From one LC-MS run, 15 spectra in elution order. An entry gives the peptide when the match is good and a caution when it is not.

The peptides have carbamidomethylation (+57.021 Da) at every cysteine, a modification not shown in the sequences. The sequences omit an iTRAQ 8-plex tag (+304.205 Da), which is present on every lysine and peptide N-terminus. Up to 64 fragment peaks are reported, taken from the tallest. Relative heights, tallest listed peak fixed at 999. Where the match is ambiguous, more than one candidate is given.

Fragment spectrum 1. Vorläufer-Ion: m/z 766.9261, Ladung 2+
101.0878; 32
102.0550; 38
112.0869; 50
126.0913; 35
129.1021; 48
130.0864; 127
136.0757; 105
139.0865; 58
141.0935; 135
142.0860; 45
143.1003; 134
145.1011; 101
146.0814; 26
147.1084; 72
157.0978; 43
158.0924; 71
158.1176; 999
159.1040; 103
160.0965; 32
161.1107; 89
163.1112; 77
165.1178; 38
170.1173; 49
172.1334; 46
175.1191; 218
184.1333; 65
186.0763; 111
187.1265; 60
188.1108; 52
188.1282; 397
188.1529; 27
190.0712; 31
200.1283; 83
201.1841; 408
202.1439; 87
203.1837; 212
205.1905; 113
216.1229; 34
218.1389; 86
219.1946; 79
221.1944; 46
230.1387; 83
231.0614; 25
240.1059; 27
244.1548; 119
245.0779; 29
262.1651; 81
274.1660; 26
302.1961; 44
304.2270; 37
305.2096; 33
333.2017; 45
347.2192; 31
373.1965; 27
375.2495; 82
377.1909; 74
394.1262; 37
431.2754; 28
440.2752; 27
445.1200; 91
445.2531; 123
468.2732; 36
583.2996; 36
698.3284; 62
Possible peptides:
#1 YDDEVKR	fairly high, 90%
Monoisotopic mass: 1531.8456 Da | Backbone bonds with an ion: 4 of 6 | Measured neutral mass: 1531.838 Da
Ions assigned:
immonium E	102.0550
immonium R-NH3	112.0869
immonium Y	136.0757
y1-NH3	158.0924
y1	175.1191
whole tag	305.2096
a1	440.2752
b1	468.2732
b2	583.2996
b3	698.3284

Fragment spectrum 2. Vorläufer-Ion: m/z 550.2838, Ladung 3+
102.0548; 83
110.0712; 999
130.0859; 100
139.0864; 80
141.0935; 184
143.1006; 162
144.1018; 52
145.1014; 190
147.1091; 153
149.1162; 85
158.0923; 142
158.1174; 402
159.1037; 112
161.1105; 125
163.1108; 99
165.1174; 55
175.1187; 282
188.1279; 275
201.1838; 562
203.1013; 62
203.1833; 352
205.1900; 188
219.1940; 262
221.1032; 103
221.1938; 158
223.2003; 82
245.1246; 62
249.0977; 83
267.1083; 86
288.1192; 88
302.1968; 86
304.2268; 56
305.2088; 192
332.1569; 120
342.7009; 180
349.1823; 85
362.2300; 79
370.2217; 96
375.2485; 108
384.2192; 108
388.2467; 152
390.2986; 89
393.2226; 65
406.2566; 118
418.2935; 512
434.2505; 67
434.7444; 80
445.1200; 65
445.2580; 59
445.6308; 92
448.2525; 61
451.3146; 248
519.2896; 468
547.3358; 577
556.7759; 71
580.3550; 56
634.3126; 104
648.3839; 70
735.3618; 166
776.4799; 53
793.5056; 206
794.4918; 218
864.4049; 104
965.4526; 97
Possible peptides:
#1 IEHTETDAVSSR	high, 99%
Monoisotopic mass: 1647.8371 Da | Backbone bonds with an ion: 10 of 11 | Measured neutral mass: 1647.830 Da
Ions assigned:
immonium E	102.0548
immonium H	110.0712
y1-NH3	158.0923
y1	175.1187
y2-NH3	245.1246
int. EH-H2O	249.0977
int. EH	267.1083
int. TDA	288.1192
whole tag	305.2088
y3-NH3	332.1569
b3 2+	342.7009
y3	349.1823
b4-H2O 2+	384.2192
a1	390.2986
b4 2+	393.2226
b1	418.2935
y4	448.2525
y5	519.2896
b2	547.3358
b7-H2O 2+	556.7759
y6	634.3126
y7	735.3618
y8	864.4049
y9	965.4526

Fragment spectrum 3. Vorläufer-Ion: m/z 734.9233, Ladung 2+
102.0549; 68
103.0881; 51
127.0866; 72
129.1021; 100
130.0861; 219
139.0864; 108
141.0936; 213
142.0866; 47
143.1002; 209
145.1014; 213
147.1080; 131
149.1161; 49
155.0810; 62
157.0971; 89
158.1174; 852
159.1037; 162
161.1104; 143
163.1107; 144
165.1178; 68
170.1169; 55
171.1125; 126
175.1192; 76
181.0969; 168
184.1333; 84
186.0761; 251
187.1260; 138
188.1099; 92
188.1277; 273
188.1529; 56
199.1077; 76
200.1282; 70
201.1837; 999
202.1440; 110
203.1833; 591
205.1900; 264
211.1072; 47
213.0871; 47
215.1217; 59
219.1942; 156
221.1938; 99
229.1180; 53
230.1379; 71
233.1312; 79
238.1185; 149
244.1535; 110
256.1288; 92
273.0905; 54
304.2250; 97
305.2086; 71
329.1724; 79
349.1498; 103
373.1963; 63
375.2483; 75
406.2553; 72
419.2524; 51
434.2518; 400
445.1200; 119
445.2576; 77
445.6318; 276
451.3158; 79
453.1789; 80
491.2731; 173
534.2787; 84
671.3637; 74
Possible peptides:
#1 EGPTVETK	fairly high, 90%
Monoisotopic mass: 1467.8394 Da | Backbone bonds with an ion: 3 of 7 | Measured neutral mass: 1467.832 Da
Ions assigned:
immonium E	102.0549
whole tag	305.2086
a1	406.2553
b1	434.2518
y1	451.3158
b2	491.2731
b4-H2O	671.3637

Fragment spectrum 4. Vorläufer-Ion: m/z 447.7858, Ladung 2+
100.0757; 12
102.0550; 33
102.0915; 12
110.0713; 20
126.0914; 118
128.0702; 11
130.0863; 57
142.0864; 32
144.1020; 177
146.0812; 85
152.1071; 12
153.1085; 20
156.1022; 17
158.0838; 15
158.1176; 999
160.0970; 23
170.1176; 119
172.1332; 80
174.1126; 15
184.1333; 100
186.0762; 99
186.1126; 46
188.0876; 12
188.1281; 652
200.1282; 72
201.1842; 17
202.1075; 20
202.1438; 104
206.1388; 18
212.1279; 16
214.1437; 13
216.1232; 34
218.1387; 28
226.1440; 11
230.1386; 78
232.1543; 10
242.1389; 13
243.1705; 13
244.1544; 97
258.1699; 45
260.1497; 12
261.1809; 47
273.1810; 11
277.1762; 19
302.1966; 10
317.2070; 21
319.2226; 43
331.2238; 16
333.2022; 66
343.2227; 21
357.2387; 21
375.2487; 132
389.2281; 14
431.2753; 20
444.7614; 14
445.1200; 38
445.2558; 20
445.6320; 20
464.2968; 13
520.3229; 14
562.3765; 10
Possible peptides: not identified
Measured neutral mass: 893.557 Da

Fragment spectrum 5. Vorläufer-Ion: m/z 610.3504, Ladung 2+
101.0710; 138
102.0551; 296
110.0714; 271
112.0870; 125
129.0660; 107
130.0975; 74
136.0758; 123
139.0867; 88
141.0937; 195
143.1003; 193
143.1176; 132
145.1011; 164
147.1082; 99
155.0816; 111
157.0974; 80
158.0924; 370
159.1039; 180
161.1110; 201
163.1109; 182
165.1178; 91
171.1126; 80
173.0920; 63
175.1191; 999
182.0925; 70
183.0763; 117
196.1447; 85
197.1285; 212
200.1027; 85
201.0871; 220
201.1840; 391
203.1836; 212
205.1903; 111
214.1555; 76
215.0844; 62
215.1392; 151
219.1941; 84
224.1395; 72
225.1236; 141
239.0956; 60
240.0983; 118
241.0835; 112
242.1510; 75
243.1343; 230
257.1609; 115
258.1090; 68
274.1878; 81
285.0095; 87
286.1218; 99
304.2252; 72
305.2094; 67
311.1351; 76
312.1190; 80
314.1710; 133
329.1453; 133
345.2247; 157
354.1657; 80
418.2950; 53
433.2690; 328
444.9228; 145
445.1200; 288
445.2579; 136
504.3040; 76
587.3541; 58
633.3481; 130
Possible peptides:
#1 QAELEAVR	high, 99%
Monoisotopic mass: 1218.6875 Da | Backbone bonds with an ion: 6 of 7 | Measured neutral mass: 1218.686 Da
Ions assigned:
immonium Q	101.0710
immonium E	102.0551
immonium R-NH3	112.0870
y1-NH3	158.0924
y1	175.1191
y2-NH3	257.1609
y2	274.1878
whole tag	305.2094
int. AEL	314.1710
y3	345.2247
b1	433.2690
b2	504.3040
y5	587.3541
b3	633.3481

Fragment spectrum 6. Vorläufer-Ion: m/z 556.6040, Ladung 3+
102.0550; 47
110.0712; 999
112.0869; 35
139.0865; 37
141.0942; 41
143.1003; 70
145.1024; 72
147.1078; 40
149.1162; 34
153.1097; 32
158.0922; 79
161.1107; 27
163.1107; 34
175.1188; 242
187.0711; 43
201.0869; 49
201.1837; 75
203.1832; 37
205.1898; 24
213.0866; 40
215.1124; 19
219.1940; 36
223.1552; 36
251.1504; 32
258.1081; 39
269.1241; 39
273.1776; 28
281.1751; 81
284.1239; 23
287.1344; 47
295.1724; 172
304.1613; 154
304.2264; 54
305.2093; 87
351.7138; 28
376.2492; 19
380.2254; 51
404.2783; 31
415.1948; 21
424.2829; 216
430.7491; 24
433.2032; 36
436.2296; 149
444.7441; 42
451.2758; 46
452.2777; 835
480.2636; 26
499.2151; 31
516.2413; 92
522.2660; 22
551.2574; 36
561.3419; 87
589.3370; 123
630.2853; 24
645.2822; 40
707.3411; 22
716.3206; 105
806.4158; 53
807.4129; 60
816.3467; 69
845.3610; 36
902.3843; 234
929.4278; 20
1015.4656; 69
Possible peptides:
#1 FHLGEAEM(+15.99)EER	high, 99%
Monoisotopic mass: 1666.7928 Da | Backbone bonds with an ion: 9 of 10 | Measured neutral mass: 1666.790 Da
Ions assigned:
immonium E	102.0550
immonium H	110.0712
immonium R-NH3	112.0869
y1-NH3	158.0922
y1	175.1188
int. GE	187.0711
int. EA	201.0869
int. HL-CO	223.1552
int. HL	251.1504
int. GEA	258.1081
y2-NH3	287.1344
b2 2+	295.1724
y2	304.1613
whole tag	305.2093
b3 2+	351.7138
b4 2+	380.2254
y3-H2O	415.1948
a1	424.2829
y3	433.2032
b5 2+	444.7441
b1	452.2777
b6 2+	480.2636
y4-CH4SO	516.2413
a2	561.3419
b2	589.3370
y5-CH4SO	645.2822
y6-CH4SO	716.3206
y7-CH4SO	845.3610
y8-CH4SO	902.3843
y9-CH4SO	1015.4656

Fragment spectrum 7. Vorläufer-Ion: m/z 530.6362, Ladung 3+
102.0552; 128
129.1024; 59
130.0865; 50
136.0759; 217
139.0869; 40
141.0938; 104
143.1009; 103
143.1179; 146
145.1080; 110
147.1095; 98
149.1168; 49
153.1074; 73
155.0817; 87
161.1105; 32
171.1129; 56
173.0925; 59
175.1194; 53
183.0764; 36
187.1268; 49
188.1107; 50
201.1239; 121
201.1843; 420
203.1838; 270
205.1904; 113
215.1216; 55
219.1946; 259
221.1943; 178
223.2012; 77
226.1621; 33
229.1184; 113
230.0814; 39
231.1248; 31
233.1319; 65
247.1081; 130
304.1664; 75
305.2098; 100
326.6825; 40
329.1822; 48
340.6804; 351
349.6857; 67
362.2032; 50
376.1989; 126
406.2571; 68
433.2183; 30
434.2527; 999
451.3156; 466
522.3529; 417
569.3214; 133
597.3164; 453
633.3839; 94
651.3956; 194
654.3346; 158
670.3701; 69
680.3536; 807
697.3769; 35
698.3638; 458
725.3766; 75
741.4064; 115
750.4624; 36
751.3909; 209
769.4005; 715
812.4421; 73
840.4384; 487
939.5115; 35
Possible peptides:
#1 EYTAAVEAK	high, 99%
Monoisotopic mass: 1588.8922 Da | Backbone bonds with an ion: 8 of 8 | Measured neutral mass: 1588.887 Da
Ions assigned:
immonium E	102.0552
immonium Y	136.0759
int. AV-CO	143.1179
int. TA-H2O	155.0817
int. AV	171.1129
int. TA	173.0925
int. VE-CO	201.1239
y1 2+	226.1621
int. VE	229.1184
whole tag	305.2098
a1	406.2571
b1	434.2527
y1	451.3156
y2	522.3529
a2	569.3214
b2	597.3164
y3-H2O	633.3839
y3	651.3956
a3	670.3701
b3-H2O	680.3536
b3	698.3638
a4	741.4064
y4	750.4624
b4-H2O	751.3909
b4	769.4005
a5	812.4421
b5	840.4384
b6	939.5115

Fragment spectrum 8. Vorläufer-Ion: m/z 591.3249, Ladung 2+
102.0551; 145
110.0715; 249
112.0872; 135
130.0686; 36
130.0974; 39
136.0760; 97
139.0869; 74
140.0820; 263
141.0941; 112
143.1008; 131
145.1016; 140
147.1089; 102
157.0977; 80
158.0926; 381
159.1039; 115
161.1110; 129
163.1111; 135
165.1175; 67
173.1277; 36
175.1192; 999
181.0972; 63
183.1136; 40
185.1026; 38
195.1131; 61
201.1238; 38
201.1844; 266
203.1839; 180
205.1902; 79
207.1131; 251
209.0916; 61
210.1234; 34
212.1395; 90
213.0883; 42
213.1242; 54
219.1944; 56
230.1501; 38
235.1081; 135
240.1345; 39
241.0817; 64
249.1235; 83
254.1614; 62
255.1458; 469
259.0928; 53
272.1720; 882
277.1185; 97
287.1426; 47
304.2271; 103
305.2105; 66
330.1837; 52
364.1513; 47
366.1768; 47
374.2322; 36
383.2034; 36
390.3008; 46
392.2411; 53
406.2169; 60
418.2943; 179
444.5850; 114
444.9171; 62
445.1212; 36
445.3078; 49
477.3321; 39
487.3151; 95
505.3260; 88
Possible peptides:
#1 LSFEEPR	high, 98%
Monoisotopic mass: 1180.6395 Da | Backbone bonds with an ion: 4 of 6 | Measured neutral mass: 1180.635 Da
Ions assigned:
immonium E	102.0551
immonium R-NH3	112.0872
y1-NH3	158.0926
y1	175.1192
int. SF-CO	207.1131
int. SF	235.1081
int. EE-H2O	241.0817
int. FE-CO	249.1235
y2-H2O	254.1614
y2-NH3	255.1458
int. EE	259.0928
y2	272.1720
int. FE	277.1185
whole tag	305.2105
int. SFE	364.1513
y3-H2O	383.2034
a1	390.3008
b1	418.2943
a2	477.3321
b2-H2O	487.3151
b2	505.3260

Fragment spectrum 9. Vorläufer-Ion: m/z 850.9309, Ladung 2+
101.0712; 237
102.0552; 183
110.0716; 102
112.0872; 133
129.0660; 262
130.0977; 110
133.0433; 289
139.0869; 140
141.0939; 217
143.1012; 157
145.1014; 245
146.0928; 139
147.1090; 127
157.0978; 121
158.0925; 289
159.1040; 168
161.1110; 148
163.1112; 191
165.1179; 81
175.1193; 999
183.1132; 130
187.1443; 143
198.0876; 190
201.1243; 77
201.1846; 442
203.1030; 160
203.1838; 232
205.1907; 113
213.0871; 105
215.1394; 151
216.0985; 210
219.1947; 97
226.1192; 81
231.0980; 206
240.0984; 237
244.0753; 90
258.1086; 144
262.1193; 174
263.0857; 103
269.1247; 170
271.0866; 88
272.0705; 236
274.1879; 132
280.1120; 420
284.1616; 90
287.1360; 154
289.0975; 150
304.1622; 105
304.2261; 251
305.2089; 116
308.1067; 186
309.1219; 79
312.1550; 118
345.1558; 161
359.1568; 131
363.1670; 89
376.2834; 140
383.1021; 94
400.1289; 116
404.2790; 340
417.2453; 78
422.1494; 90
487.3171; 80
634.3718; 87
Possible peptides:
#1 VTEQCFNTLER	high, 99%
Monoisotopic mass: 1699.8506 Da | Backbone bonds with an ion: 5 of 10 | Measured neutral mass: 1699.847 Da
Ions assigned:
immonium Q	101.0712
immonium E	102.0552
immonium R-NH3	112.0872
immonium C(cam)	133.0433
y1-NH3	158.0925
y1	175.1193
y2-NH3	287.1360
y2	304.1622
whole tag	305.2089
int. FNT-H2O	345.1558
int. TEQ	359.1568
int. FNT	363.1670
a1	376.2834
b1	404.2790
y3	417.2453
int. CFN	422.1494
b2-H2O	487.3171
b3	634.3718

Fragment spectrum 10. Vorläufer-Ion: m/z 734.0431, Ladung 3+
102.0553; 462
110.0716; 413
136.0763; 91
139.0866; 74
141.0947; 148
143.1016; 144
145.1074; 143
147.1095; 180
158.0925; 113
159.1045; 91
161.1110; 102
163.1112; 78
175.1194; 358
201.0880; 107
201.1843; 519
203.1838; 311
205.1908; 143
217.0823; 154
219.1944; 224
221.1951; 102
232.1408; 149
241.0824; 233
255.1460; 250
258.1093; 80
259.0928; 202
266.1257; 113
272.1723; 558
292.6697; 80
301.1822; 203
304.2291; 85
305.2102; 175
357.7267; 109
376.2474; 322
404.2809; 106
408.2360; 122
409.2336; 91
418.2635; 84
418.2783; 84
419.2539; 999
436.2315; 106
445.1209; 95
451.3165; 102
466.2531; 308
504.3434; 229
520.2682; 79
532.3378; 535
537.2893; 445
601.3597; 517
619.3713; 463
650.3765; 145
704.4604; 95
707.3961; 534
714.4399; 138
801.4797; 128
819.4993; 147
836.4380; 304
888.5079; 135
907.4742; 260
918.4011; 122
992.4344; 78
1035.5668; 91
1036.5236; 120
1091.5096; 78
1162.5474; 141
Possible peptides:
#1 NISLSSEEEAEGLAGHPR	high, 99%
Monoisotopic mass: 2199.1074 Da | Backbone bonds with an ion: 15 of 17 | Measured neutral mass: 2199.107 Da
Ions assigned:
immonium E	102.0553
immonium H	110.0716
y1-NH3	158.0925
y1	175.1194
int. EA	201.0880
int. SE	217.0823
int. EE-H2O	241.0824
y2-NH3	255.1460
int. AEG	258.1093
int. EE	259.0928
int. AGH	266.1257
y2	272.1723
whole tag	305.2102
y3	409.2336
b1	419.2539
y4	466.2531
a2	504.3434
y5-NH3	520.2682
b2	532.3378
y5	537.2893
b3-H2O	601.3597
b3	619.3713
y6	650.3765
y7	707.3961
b4-H2O	714.4399
b5-H2O	801.4797
b5	819.4993
y8	836.4380
b6-H2O	888.5079
y9	907.4742
b7	1035.5668
y10	1036.5236

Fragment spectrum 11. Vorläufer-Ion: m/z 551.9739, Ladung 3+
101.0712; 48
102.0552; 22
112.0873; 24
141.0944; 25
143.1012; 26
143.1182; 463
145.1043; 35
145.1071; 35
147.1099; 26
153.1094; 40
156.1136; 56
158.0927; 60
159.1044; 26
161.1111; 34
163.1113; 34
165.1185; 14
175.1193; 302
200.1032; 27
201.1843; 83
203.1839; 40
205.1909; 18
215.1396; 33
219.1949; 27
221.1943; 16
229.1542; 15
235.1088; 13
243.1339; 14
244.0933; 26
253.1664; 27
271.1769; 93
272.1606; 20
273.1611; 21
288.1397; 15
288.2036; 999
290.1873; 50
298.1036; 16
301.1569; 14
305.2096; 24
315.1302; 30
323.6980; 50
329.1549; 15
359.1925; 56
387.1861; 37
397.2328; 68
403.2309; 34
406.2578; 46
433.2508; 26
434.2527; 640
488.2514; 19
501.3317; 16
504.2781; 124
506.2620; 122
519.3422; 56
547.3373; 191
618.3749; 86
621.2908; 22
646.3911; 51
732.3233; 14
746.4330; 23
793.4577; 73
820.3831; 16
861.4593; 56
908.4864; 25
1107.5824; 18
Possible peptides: unidentified
Measured neutral mass: 1652.900 Da

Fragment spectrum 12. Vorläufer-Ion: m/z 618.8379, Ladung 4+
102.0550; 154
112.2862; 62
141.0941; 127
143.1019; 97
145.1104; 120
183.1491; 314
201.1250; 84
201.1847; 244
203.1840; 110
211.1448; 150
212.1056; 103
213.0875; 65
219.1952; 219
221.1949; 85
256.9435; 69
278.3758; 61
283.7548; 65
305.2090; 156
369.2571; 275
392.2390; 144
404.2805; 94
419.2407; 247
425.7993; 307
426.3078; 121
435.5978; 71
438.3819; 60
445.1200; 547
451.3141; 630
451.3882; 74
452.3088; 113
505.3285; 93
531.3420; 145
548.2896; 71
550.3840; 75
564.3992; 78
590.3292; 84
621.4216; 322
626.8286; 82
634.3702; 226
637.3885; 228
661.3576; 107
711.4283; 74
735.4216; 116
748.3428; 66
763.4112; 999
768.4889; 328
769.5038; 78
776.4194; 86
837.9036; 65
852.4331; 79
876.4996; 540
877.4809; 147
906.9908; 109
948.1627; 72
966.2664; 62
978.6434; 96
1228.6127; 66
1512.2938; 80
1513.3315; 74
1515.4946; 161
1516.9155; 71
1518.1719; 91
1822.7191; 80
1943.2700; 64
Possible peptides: no peptide assigned
Measured neutral mass: 2471.322 Da

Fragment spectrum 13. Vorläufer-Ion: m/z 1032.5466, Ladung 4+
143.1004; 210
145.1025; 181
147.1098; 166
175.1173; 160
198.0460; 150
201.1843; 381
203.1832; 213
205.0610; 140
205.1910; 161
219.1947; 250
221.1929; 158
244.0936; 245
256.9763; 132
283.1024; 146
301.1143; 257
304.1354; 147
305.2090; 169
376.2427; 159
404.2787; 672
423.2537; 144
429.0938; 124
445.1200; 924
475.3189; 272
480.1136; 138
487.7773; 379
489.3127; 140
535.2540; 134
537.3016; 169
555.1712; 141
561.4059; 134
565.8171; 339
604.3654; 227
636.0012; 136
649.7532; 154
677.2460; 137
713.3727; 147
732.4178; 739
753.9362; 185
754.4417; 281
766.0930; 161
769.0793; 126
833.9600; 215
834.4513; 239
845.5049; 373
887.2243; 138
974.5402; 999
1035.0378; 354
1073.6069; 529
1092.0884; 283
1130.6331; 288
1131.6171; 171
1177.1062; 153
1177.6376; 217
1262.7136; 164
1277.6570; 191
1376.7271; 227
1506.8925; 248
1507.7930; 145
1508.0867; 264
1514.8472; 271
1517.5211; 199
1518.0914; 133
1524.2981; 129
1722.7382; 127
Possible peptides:
#1 VAEQLEVGM(+15.99)VGVNEGLISSVECPFGGVKQSGLGR	fairly high, 90%
Monoisotopic mass: 4126.1652 Da | Backbone bonds with an ion: 15 of 33 | Measured neutral mass: 4126.157 Da
Ions assigned:
y1	175.1173
int. NEG-H2O	283.1024
int. NEG	301.1143
int. VGM(+15.99)	304.1354
whole tag	305.2090
b1	404.2787
b2	475.3189
b3	604.3654
b4	732.4178
y12 2+	753.9362
y12 2+ isotope	754.4417
y13 2+	833.9600
y13 2+ isotope	834.4513
b5	845.5049
b6	974.5402
y17 2+	1035.0378
b7	1073.6069
b8	1130.6331
y10	1262.7136
b9	1277.6570
b10	1376.7271
y12	1506.8925
b12-H2O	1514.8472

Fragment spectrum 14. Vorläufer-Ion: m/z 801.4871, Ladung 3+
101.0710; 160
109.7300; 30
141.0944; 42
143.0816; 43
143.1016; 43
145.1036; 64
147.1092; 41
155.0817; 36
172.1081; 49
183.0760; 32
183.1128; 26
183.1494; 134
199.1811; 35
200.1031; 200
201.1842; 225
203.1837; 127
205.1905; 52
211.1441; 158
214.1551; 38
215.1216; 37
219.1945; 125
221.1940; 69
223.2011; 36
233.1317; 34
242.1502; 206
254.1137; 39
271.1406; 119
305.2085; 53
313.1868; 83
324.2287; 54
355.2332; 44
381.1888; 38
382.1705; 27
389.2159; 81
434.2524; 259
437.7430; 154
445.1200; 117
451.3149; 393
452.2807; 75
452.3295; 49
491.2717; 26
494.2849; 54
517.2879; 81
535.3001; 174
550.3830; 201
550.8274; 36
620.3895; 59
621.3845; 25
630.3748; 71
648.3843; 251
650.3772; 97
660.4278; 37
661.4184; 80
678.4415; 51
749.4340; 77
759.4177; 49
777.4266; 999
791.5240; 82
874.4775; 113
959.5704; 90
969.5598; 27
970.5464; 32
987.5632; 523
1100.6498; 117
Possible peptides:
#1 ETLEPLIQAAQLLQVK	high, 99%
Monoisotopic mass: 2401.4406 Da | Backbone bonds with an ion: 11 of 15 | Measured neutral mass: 2401.439 Da
Ions assigned:
immonium Q	101.0710
int. AA	143.0816
int. QA-CO	172.1081
int. PL-CO	183.1494
int. QA	200.1031
int. PL	211.1441
int. IQ-CO	214.1551
int. IQ	242.1502
int. QAA	271.1406
whole tag	305.2085
int. IQA	313.1868
int. PLI	324.2287
int. LIQ	355.2332
b1	434.2524
y1	451.3149
int. PLIQ	452.2807
b2-H2O	517.2879
b2	535.3001
y2	550.3830
a3	620.3895
a3 isotope	621.3845
b3-H2O	630.3748
b3	648.3843
y3-H2O	660.4278
y3-NH3	661.4184
y3	678.4415
a4	749.4340
b4-H2O	759.4177
b4	777.4266
y4	791.5240
b5	874.4775
a6	959.5704
b6-H2O	969.5598
b6	987.5632
b7	1100.6498

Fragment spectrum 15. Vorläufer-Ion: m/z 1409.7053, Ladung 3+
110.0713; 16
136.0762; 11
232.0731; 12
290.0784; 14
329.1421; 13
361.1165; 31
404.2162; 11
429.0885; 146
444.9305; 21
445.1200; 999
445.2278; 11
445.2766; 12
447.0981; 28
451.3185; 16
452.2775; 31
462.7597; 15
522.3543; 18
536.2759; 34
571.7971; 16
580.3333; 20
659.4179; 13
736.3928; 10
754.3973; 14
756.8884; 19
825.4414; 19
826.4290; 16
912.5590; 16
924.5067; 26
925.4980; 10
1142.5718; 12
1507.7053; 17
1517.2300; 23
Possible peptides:
#1 FQSSAVM(+15.99)ALQEACESYLVGLFEDTNLCAIHAK	fairly high, 90%
Monoisotopic mass: 4226.0948 Da | Backbone bonds with an ion: 9 of 31 | Measured neutral mass: 4226.094 Da
Ions assigned:
immonium H	110.0713
immonium Y	136.0762
y1	451.3185
b1	452.2775
y2	522.3543
b2	580.3333
y3	659.4179
b4-H2O	736.3928
b4	754.3973
b5	825.4414
b6	924.5067
b6 isotope	925.4980
b8	1142.5718

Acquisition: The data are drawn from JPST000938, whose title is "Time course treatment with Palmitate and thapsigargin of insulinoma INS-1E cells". Sampled organism(s): Rattus rattus. Experimental condition: material: INS-1E insulinoma cells; strain: INS-1E. Cleavage enzyme: trypsin. Mass spectrometer LTQ Orbitrap Velos, fragmentation HCD.